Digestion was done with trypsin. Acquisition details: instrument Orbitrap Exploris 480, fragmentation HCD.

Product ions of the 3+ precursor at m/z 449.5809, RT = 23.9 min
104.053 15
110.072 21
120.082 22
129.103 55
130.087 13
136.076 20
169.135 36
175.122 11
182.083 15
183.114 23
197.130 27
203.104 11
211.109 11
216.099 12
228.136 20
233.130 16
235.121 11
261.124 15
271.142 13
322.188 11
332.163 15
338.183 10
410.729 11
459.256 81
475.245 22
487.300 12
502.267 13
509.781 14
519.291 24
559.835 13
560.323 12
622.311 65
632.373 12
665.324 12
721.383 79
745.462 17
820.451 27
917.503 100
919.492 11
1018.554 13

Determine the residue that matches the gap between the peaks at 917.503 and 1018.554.
The gap amounts to 101.051; the matching residue is threonine (T) at residue mass 101.048.

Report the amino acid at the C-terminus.
It is arginine (R).

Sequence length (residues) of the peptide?
Residues: 11.

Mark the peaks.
{"y1": 175.12, "y2": 338.18, "y3": 475.25, "y4": 622.31, "y5": 721.38, "y6": 820.45, "y6++": 410.73, "y7": 917.50, "y7++": 459.26, "y8": 1018.55, "y8++": 509.78, "b2": 228.14, "b2-NH3": 211.11, "internal PV-CO": 169.14, "internal PV": 197.13, "internal TT": 203.10, "internal NT": 216.10, "immonium H": 110.07, "immonium F": 120.08, "immonium Y": 136.08}

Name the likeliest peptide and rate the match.
LNTTPVVFHYR
ID confidence: very strong

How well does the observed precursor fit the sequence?
Calculated m/z 449.5787 implies an error of +4.9 ppm.